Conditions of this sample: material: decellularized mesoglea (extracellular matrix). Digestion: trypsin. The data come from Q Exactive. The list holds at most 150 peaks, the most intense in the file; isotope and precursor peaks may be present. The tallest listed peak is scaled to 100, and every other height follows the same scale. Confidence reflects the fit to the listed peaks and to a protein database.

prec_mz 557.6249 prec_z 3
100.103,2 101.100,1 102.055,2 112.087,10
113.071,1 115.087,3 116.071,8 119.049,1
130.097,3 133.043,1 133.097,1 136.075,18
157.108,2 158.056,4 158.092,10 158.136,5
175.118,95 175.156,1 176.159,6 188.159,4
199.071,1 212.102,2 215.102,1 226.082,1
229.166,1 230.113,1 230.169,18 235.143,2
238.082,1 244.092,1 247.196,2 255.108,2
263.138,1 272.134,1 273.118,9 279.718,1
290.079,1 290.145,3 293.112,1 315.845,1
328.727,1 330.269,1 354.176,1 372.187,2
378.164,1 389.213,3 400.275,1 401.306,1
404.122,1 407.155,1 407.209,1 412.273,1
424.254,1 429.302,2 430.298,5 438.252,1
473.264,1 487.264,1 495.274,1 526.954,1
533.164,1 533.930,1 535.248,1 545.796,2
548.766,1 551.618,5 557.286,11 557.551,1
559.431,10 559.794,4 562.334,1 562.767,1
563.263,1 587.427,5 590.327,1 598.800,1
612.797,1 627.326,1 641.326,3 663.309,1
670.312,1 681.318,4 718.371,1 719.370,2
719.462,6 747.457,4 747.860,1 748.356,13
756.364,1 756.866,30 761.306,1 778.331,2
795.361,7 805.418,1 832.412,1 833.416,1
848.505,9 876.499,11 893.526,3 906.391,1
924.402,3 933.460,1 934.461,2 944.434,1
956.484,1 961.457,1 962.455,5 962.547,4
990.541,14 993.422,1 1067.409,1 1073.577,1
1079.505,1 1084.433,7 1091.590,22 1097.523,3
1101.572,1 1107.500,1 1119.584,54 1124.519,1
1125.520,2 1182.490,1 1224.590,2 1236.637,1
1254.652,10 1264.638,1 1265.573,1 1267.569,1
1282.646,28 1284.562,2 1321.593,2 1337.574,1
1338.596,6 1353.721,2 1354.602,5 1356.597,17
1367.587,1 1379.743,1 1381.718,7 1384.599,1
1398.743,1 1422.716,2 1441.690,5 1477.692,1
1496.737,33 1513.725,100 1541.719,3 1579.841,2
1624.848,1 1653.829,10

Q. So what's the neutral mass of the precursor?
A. In daltons, 1669.853, from (m/z − 1.00728) × 3.

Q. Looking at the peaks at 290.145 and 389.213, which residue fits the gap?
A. They sit 99.068 apart, and that matches valine (V) (residue mass 99.068).

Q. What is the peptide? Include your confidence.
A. [TMT6plex]-K[TMT6plex]C[Carbamidomethyl]ENEYVDR (very strong)

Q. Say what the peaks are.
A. 102.06 immonium E; 112.09 immonium R-NH3; 133.04 immonium C(cam); 136.08 immonium Y; 157.11 y1-H2O; 158.09 y1-NH3; 175.12 y1; 215.10 internal-VD; 226.08 internal-EN-H2O; 230.17 tag ion; 235.14 internal-YV-CO; 244.09 internal-EN; 263.14 internal-YV; 272.13 y2-H2O; 273.12 y2-NH3; 290.08 internal-C[Carbamidomethyl]E; 290.15 y2; 293.11 internal-EY; 372.19 y3-NH3; 378.16 internal-YVD; 389.21 y3; 404.12 internal-C[Carbamidomethyl]EN; 407.16 internal-NEY; 487.26 b4-NH3^2; 533.16 internal-C[Carbamidomethyl]ENE; 535.25 y4-NH3; 551.62 prec-H2O^3; 559.43 a1; 587.43 b1; 663.31 y5-H2O; 681.32 y5; 719.46 a2; 747.46 b2; 778.33 y6-NH3; 795.36 y6; 848.51 a3; 876.50 b3; 906.39 y7-H2O; 924.40 y7; 962.55 a4; 990.54 b4; 1067.41 y8-NH3; 1084.43 y8; 1091.59 a5; 1101.57 b5-H2O; 1119.58 b5; 1254.65 a6; 1264.64 b6-H2O; 1282.65 b6; 1353.72 a7; 1381.72 b7; 1496.74 b8

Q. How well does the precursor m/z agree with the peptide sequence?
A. Calc. m/z 557.6239, error +1.7 ppm.

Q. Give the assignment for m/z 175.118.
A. m/z 175.118 = y1; the last residue (R), charge 1+.

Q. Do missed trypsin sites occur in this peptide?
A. 1 missed: after K1.